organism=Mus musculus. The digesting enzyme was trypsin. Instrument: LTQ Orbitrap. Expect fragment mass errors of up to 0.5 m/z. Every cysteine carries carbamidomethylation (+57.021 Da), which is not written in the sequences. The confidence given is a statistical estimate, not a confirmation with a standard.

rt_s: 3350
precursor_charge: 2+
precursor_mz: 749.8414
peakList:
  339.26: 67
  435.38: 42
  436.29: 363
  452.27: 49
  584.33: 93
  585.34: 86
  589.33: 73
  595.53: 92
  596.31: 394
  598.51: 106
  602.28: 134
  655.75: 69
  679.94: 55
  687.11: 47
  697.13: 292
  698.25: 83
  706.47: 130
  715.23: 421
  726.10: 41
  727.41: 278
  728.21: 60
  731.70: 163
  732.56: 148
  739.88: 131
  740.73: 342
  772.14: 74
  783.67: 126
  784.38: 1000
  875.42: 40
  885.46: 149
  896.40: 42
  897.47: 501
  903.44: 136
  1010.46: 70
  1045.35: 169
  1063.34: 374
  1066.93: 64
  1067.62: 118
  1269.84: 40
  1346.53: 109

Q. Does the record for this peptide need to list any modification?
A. Affirmative: a heavy SILAC label on K14.

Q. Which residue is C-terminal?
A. Lysine (K).

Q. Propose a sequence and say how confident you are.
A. GMDQGLLGMCPGEK[Label:13C(6)] (confidence 0.99)

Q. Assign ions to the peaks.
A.
339.26	y_3
436.29	y_4
596.31	y_5
727.41	y_6
784.38	y_7
897.47	y_8
1010.46	y_9
1067.62	y_10
598.51	y_11++
655.75	y_12++
602.28	b_6
715.23	b_7
903.44	b_9
1063.34	b_10
1346.53	b_13
589.33	y_11-H2O++
584.33	b_6-H2O
885.46	b_9-H2O
1045.35	b_10-H2O
875.42	a_9
740.73	precursor-H2O++
728.21	y_6 iso1